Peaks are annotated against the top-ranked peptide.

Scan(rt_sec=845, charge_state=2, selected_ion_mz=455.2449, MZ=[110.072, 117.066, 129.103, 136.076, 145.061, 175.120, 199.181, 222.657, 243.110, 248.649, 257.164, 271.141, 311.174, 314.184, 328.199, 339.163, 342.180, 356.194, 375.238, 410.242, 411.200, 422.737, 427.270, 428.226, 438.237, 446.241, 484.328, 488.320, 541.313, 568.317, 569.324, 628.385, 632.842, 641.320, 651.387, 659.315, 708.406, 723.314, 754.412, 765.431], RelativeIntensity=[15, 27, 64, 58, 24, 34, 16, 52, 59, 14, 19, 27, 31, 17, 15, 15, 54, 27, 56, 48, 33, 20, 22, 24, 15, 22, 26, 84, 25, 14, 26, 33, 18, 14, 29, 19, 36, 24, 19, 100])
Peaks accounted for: 765.431 = y7, 488.320 = y4, 136.076 = imm(Y), 375.238 = y3, 708.406 = y6, 175.120 = y1, 651.387 = y5, 117.066 = a2, 145.061 = b2, 446.241 = precursor-H2O++, 257.164 = y2-NH3
What it could be: {"GSGGYLTVR": "99%"}
Calculated mass: 908.4716 Da
Mass error: +4.0 ppm
Intensity explained: 38%
Source protein: Acetyl-coenzyme A synthetase (acsA, A0A8S0W2W4)
Residues: 459-467
Organism: Acididesulfobacillus acetoxydans
Observed mass: 908.475 Da
Probably mixed in: KGQNIVEM[Oxidation]NWK, 3+, precursor 454.90. Ions: 314.184 = b3, 428.226 = b4, 541.313 = b5, 723.314 = y5

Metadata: Sampled organism(s): Acididesulfobacillus acetoxydans. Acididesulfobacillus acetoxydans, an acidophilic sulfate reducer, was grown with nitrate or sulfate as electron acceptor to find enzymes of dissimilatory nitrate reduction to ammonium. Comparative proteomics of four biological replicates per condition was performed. Sample details: strain: DSM 29876; material: cells; medium: anoxic basal medium with glycerol and yeast extract; time: mid-exponential phase; treatment: nitrate as electron acceptor (20 mM nitrate). The protease here was trypsin. MS2 spectra: HCD, acquired on Orbitrap Exploris 480.